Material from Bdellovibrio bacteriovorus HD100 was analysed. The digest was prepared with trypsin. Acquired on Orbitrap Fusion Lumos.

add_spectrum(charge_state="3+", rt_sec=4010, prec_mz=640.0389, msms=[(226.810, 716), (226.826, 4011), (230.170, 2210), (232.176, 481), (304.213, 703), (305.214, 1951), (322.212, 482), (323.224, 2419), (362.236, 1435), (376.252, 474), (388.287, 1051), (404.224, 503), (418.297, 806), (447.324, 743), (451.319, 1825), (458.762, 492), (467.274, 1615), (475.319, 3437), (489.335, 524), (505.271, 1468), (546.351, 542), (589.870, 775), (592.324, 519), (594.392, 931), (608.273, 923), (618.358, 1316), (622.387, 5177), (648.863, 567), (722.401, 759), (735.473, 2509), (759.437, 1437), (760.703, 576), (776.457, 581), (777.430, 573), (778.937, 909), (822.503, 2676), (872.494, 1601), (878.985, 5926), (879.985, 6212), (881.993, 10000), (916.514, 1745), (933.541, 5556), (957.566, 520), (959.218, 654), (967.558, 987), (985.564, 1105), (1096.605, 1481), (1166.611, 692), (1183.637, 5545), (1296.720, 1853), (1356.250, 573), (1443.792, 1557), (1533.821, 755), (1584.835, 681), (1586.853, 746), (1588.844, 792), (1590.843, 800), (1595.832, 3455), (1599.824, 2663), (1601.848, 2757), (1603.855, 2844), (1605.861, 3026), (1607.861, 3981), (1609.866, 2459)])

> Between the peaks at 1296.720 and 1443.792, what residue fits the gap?
The gap equals 147.072 and corresponds to phenylalanine (F), which has a residue mass of 147.068.

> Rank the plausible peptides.
(tmtpro)-GLFISYPNK(tmtpro)DR, firm

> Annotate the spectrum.
305.214 intact tag | 362.236 b1 | 447.324 a2 | 458.762 y5-17^2+ | 467.274 y5^2+ | 475.319 b2 | 592.324 y7^2+ | 594.392 a3 | 622.387 b3 | 648.863 y8^2+ | 722.401 y9^2+ | 735.473 b4 | 778.937 y10^2+ | 822.503 b5 | 872.494 b10^2+ | 916.514 y5-17 | 933.541 y5 | 957.566 a6 | 967.558 b6-18 | 985.564 b6 | 1096.605 y6 | 1166.611 y7-17 | 1183.637 y7 | 1296.720 y8 | 1443.792 y9

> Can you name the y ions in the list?
y5, y6, y7, y8, y9 and y10.

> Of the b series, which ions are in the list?
b1, b2, b3, b4, b5, b6 and b10.

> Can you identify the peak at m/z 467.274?
m/z 467.274 corresponds to y5^2+, i.e. the last 5 residues (PNKDR), charge 2+.

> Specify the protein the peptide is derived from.
NAD-dependent malic enzyme (maeA, Q6MJE4), residues 124 to 134.